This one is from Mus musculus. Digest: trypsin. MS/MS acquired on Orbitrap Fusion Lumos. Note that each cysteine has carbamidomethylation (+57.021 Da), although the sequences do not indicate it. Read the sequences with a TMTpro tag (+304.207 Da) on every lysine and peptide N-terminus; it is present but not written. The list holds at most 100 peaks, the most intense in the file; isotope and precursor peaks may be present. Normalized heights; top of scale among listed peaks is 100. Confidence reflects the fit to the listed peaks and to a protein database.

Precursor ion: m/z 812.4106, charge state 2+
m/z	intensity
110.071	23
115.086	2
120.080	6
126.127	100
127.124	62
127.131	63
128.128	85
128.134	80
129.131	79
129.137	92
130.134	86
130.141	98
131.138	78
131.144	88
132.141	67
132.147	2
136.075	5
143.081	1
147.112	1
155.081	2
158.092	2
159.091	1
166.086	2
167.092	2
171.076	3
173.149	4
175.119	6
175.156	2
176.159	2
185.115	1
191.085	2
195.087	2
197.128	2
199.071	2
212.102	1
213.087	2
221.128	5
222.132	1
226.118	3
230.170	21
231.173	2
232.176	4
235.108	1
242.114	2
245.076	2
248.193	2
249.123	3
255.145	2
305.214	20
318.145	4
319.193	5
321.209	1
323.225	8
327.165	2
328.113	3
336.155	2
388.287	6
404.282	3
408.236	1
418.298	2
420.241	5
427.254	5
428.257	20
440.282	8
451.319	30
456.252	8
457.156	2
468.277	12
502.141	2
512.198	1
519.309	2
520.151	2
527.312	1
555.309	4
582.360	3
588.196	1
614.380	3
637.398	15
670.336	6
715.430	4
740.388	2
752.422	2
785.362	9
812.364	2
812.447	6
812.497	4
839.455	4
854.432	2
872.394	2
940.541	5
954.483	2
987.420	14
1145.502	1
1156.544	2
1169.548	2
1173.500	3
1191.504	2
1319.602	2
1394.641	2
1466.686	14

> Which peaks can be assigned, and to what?
* 451.319 = y1 +K
* 637.398 = y2 +W
* 752.422 = y3 +D
* 839.455 = y4 +S
* 954.483 = y5 +D
* 1156.544 = y7 +SD
* 468.277 = b1 +Y
* 555.309 = b2 +S
* 670.336 = b3 +D
* 785.362 = b4 +D
* 872.394 = b5 +S
* 987.420 = b6 +D
* 1173.500 = b7 +W
* 440.282 = a1
* 527.312 = a2
* 1145.502 = a7
* 136.075 = Y immonium
* 159.091 = W immonium
* 305.214 = intact tag
* 126.127 = tag reporter
* 127.124 = tag reporter
* 127.131 = tag reporter
* 128.128 = tag reporter
* 128.134 = tag reporter
* 129.131 = tag reporter
* 129.137 = tag reporter
* 130.134 = tag reporter
* 130.141 = tag reporter
* 131.138 = tag reporter
* 131.144 = tag reporter
* 132.141 = tag reporter
* 132.147 = tag reporter

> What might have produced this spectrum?
YSDDSDWK
Assignment confidence: secure, 99%

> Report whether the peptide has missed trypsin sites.
Count: 0.

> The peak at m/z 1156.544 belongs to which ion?
Ion: y7. m/z: 1156.544. Corresponds to the last 7 residues (SDDSDWK), charge 1+.

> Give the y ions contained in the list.
y1, y2, y3, y4, y5 and y7.